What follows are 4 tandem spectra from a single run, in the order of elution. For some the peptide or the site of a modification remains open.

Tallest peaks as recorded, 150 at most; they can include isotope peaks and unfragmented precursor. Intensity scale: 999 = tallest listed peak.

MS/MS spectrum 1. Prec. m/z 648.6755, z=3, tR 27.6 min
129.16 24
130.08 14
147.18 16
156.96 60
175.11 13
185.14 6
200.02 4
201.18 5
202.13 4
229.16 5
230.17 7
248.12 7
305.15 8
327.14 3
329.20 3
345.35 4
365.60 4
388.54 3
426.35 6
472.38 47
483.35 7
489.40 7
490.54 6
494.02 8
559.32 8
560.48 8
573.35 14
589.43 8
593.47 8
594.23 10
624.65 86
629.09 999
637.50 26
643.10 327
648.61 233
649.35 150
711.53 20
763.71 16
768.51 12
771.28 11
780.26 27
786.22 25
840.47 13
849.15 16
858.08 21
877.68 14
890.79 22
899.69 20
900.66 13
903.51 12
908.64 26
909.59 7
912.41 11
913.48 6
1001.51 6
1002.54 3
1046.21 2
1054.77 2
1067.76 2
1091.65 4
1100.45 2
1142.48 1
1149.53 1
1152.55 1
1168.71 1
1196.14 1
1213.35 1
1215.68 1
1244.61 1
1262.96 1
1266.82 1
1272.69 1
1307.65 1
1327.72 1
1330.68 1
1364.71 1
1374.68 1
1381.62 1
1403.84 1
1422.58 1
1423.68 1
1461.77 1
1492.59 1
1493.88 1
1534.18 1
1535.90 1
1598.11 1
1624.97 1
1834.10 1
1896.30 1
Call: not identified

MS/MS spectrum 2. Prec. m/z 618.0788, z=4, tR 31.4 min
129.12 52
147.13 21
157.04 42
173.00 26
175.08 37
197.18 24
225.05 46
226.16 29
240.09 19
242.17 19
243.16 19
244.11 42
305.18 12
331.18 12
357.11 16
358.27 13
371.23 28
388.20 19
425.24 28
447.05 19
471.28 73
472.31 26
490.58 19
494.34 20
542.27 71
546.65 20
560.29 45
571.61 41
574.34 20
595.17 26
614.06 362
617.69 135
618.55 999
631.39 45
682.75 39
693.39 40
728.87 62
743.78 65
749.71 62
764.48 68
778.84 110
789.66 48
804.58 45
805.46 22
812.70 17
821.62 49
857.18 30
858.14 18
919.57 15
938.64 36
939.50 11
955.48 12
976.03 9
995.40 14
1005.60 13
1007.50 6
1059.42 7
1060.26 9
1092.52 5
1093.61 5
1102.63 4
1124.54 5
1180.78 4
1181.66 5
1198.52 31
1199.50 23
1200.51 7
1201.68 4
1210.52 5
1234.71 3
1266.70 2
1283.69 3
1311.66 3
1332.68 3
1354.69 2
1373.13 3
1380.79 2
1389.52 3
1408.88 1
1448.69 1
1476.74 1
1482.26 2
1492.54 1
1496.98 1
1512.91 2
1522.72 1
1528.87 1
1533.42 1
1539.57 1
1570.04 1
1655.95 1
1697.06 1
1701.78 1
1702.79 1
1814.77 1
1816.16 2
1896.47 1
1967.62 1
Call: KHCSERLSVLQMDVTKPEQIK
P(correct): 90%
Could also be: none found
Mods: none | Intensity explained: 9%
Fragment annotation: 129.12: y1-H2O, 147.13: y1, 242.17: y2-H2O, 388.20: y3, 471.28: b8²⁺, 595.17: y10²⁺, 764.48: b13²⁺, 919.57: b16-H2O²⁺, 1528.87: y13

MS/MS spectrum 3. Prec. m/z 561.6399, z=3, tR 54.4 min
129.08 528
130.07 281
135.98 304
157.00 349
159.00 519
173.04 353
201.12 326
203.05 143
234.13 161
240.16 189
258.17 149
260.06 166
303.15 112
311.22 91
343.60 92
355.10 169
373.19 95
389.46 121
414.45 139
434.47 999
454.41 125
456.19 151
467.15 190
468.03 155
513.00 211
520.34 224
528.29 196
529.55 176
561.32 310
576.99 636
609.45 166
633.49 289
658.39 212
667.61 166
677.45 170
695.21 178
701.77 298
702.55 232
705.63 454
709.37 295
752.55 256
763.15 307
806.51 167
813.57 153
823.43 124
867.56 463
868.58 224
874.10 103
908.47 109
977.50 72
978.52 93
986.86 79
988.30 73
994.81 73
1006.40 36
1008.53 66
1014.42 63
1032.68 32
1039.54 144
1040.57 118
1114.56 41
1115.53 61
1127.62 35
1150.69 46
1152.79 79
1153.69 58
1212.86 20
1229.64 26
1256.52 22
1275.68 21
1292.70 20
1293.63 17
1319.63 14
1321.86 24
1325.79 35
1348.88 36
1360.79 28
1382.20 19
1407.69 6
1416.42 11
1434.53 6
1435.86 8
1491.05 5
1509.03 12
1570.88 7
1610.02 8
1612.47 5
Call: unassigned

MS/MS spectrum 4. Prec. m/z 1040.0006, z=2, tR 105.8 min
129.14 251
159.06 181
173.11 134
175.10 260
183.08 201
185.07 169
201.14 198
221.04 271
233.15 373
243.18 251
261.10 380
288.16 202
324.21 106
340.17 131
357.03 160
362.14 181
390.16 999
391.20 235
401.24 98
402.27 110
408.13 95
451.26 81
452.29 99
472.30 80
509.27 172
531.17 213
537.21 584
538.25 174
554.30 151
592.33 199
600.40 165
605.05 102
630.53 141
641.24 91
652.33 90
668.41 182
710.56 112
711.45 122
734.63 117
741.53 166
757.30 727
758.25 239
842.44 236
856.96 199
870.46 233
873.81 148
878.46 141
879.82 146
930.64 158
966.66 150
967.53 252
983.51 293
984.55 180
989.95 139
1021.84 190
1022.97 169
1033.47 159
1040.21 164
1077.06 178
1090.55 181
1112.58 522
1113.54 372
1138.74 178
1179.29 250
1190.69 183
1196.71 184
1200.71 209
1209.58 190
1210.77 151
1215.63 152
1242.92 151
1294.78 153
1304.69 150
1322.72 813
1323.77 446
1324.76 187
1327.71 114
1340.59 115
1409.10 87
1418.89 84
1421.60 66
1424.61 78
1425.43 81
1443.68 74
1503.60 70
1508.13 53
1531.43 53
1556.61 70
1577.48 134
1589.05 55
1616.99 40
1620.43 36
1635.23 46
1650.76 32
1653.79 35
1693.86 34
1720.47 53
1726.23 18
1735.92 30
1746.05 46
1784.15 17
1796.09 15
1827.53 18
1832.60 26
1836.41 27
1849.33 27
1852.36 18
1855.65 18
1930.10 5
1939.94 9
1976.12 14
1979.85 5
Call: not identified

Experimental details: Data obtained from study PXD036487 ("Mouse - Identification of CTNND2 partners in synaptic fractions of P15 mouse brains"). The sample analysed here came from Mus musculus. Experimental condition: strain: Swiss; material: brain synaptic membrane fraction; time: postnatal day 15. Protease used: trypsin. Measured on Orbitrap Fusion (HCD). Fragment tolerance: 0.5 m/z.